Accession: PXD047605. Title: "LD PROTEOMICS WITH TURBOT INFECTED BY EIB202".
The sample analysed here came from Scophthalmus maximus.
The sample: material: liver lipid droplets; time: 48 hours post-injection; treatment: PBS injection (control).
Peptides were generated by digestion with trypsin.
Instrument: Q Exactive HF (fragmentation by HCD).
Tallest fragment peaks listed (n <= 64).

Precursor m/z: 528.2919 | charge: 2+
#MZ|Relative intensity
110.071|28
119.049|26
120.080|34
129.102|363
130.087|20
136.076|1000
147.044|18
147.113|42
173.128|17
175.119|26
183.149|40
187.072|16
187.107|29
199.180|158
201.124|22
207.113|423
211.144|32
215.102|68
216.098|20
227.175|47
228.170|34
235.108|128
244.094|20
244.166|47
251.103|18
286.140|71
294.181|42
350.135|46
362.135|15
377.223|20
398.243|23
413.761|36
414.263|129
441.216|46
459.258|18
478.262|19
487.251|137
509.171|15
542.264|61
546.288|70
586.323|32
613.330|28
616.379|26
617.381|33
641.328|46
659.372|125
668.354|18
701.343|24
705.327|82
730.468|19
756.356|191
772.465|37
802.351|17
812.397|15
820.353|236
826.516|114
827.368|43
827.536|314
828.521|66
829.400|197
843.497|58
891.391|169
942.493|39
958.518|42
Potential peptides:
#1 ILGADVPQDK - highly likely
Modified residues: none
Formula: C46H78N12O16
Share of listed intensity explained: 20%
Order not shown by the fragments: G3-A4, P7-D9
Ion assignments: 147.113 y1, 487.251 y4, 586.323 y5, 701.343 y6, 829.400 y8, 942.493 y9, 227.175 b2, 129.102 y1-H2O, 130.087 y1-NH3, 199.180 a2
Probable co-eluting peptide: YADYTM(+15.99)FK [z=2] - 235.108 b2, 294.181 y2, 350.135 b3, 441.216 y3, 542.264 y4, 705.327 y5, 820.353 y6, 891.391 y7